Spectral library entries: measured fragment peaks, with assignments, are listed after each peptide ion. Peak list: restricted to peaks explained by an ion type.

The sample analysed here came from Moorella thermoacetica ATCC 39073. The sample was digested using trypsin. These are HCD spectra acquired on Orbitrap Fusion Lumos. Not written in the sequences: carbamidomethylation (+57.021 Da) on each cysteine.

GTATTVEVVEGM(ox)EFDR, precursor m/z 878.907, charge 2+
1. 141.066[6] [b2-H2O]
2. 159.077[6] [b2]
3. 173.093[6] [internal TA]
4. 173.129[6] [internal TV-CO]
5. 175.119[28] [y1]
6. 201.124[7] [internal TV]
7. 212.103[21] [b3-H2O]
8. 229.118[7] [internal VE]
9. 230.114[4] [b3]
10. 286.141[4] [internal VEG]
11. 290.146[5] [y2]
12. 313.151[16] [b4-H2O]
13. 330.166[7] [internal TVE]
14. 331.161[10] [b4]
15. 414.199[21] [b5-H2O]
16. 431.215[4] [internal TTVE]
17. 432.210[5] [b5]
18. 437.215[11] [y3]
19. 513.268[15] [b6-H2O]
20. 566.255[8] [y4]
21. 642.310[12] [b7-H2O]
22. 706.315[43] [y6-CH4SO]
23. 741.376[9] [b8-H2O]
24. 770.314[46] [y6]
25. 835.358[37] [y7-CH4SO]
26. 899.357[43] [y7]
27. 934.427[65] [y8-CH4SO]
28. 998.425[66] [y8]
29. 1033.496[51] [y9-CH4SO]
30. 1097.495[46] [y9]
31. 1162.539[100] [y10-CH4SO]
32. 1208.529[10] [y10-H2O]
33. 1226.538[74] [y10]
34. 1261.607[43] [y11-CH4SO]
35. 1325.604[32] [y11]
36. 1362.657[30] [y12-CH4SO]
37. 1426.651[19] [y12]
38. 1463.694[6] [y13-CH4SO]
39. 1527.704[5] [y13]
Confidence: 99%

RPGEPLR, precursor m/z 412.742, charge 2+
1. 155.082[6] [internal PG]
2. 157.109[20] [y1-H2O]
3. 158.092[21] [y1-NH3]
4. 175.119[100] [y1]
5. 183.149[7] [internal PL-CO]
6. 211.144[6] [internal PL]
7. 237.135[7] [b2-NH3]
8. 254.159[5] [b2]
9. 284.124[9] [internal PGE]
10. 334.691[16] [y6(2+)]
11. 368.231[17] [y3-NH3]
12. 381.177[7] [internal PGEP]
13. 385.257[38] [y3]
14. 403.739[12] [p-H2O(2+)]
15. 404.229[55] [p-NH3(2+)]
16. 423.199[22] [b4-NH3]
17. 440.226[57] [b4]
18. 537.282[11] [b5]
19. 571.322[22] [y5]
20. 622.368[40] [a6]
21. 633.341[5] [b6-NH3]
22. 650.365[17] [b6]
23. 668.375[74] [y6]
Confidence: 99%

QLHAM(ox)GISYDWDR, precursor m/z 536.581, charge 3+
1. 110.071[15] [H immonium]
2. 136.076[48] [Y immonium]
3. 175.119[64] [y1]
4. 290.142[13] [y2]
5. 290.634[16] [b5-NH3(2+)]
6. 361.194[30] [b3-H2O]
7. 476.225[47] [y3]
8. 591.254[51] [y4]
9. 637.276[23] [b6-NH3]
10. 654.305[20] [b6]
11. 754.312[28] [y5]
12. 841.347[100] [y6]
Confidence: 99%

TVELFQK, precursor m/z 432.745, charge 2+
1. 120.081[31] [F immonium]
2. 129.103[35] [y1-H2O]
3. 130.087[14] [y1-NH3]
4. 147.113[30] [y1]
5. 173.129[100] [a2]
6. 183.113[17] [b2-H2O]
7. 201.124[46] [b2]
8. 257.161[12] [y2-H2O]
9. 258.145[21] [y2-NH3]
10. 275.172[15] [y2]
11. 389.216[14] [internal LFQ]
12. 390.203[10] [internal ELF]
13. 422.240[18] [y3]
14. 535.325[14] [y4]
15. 664.368[48] [y5]
16. 763.439[12] [y6]
Confidence: 99%